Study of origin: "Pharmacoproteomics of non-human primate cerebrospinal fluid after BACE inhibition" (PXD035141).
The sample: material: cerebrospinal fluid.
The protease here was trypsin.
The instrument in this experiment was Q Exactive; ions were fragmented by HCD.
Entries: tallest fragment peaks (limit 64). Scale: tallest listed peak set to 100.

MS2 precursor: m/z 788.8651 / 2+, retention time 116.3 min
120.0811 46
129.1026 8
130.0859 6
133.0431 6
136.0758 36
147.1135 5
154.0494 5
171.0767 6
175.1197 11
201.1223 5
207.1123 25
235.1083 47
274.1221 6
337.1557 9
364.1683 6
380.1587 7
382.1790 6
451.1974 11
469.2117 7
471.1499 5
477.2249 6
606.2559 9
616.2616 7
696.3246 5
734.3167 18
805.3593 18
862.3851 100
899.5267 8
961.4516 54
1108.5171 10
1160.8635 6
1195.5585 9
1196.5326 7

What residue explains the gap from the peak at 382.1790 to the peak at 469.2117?
Peak-to-peak difference 87.0327; matches serine (S), residue mass 87.0320.

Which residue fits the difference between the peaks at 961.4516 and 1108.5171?
The step is 147.0655; phenylalanine (F) has residue mass 147.0684 and matches it.

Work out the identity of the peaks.
y_1	175.1197
y_4	477.2249
y_5	606.2559
y_6	734.3167
y_7	805.3593
y_8	862.3851
y_9	961.4516
y_10	1108.5171
y_11	1195.5585
b_2	235.1083
b_3	382.1790
b_4	469.2117
b_3-H2O	364.1683
b_4-H2O	451.1974
a_2	207.1123
imm F	120.0811
imm C(cam)	133.0431
imm Y	136.0758

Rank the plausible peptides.
1. YAFSFVGAQEAC(+57.02)AR	very strong, 99%

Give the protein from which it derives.
Brevican core protein (BCAN, A0A5F7ZET1), residues 196 to 209 (other genes whose proteins hold it: 1).

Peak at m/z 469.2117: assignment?
m/z 469.2117: b_4, the first 4 residues (YAFS), charge 1+.

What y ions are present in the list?
y1, y4, y5, y6, y7, y8, y9, y10 and y11.